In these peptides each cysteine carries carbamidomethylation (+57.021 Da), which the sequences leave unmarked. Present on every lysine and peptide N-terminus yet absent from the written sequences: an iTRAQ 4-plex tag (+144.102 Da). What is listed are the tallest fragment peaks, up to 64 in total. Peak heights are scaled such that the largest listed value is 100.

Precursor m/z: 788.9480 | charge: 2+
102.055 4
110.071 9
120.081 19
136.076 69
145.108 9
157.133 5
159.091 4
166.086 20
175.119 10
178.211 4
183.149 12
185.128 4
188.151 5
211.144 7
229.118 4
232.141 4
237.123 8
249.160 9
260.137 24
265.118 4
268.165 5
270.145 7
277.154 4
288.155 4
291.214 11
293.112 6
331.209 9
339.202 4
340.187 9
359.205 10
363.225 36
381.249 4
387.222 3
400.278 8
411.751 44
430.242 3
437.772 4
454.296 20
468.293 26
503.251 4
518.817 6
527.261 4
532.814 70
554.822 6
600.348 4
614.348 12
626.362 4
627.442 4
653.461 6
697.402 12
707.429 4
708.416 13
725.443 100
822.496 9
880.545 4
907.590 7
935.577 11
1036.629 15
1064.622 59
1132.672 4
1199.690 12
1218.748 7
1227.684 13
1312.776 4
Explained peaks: y1 (166.086), y2 (237.123), b2 (400.278), b5 (725.443), b6 (822.496), b6(2+) (411.751), b7 (935.577), b7(2+) (468.293), b8 (1064.622), b8(2+) (532.814), b9 (1227.684), b9(2+) (614.348), b5-H2O (707.429), b5-NH3 (708.416), b11-H2O(2+) (697.402), a7 (907.590), a8 (1036.629), a9 (1199.690), int LA-CO (157.133), int PL-CO (183.149), int LA (185.128), int PL (211.144), int LD (229.118), int YL-CO (249.160), int EY-CO (265.118), int YL (277.154), int EY (293.112), int PIE (340.187), int PIEY (503.251), Imm-E (102.055), Imm-F (120.081), Imm-Y (136.076), whole tag (145.108)
Best match: VRPLDPIEYLAF (confidence 99%)
PTMs: only the fixed ones
Elemental formula: C73[13C]3H117N16[15N]O19
Precursor error: +2.0 ppm
Backbone bonds with an ion: 8 of 11
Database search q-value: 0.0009
Protein's organism: Mus musculus
Termini: one end was not made by the enzyme

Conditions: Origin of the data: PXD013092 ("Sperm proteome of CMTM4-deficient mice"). This one is from Mus musculus. Experimental condition: material: sperm; itraq mix: Cmtm4 knockout and wild type. The proteins were cleaved with trypsin. Acquisition was done on Q Exactive.